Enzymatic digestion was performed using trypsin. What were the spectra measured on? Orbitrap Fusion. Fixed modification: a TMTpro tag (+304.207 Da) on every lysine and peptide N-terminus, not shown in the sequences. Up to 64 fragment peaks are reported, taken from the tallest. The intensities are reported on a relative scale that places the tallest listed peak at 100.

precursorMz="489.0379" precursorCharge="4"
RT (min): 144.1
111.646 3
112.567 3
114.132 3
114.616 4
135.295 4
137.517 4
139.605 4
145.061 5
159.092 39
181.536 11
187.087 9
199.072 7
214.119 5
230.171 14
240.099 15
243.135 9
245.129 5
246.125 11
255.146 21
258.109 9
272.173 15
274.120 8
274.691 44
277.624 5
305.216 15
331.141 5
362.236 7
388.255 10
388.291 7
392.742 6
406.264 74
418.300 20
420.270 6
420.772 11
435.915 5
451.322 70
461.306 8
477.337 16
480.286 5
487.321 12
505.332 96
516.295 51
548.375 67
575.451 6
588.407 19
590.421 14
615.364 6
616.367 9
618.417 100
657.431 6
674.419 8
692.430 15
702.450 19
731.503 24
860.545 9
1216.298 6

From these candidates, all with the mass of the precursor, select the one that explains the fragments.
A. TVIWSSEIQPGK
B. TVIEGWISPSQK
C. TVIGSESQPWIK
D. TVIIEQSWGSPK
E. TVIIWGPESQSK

Answer D: TVIIEQSWGSPK.

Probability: 99%
Ion assignments: 145.061 is internal GS, 159.092 is immonium W, 240.099 is internal EQ-H2O, 243.135 is internal IE, 246.125 is internal SW-CO, 258.109 is internal EQ, 274.120 is internal SW, 274.691 is y2^2+, 305.216 is tag ion, 331.141 is internal SWG, 406.264 is b1, 451.322 is y1, 477.337 is a2, 487.321 is b2-H2O, 505.332 is b2, 548.375 is y2, 590.421 is a3, 618.417 is b3, 674.419 is y4-H2O, 692.430 is y4, 731.503 is b4, 860.545 is b5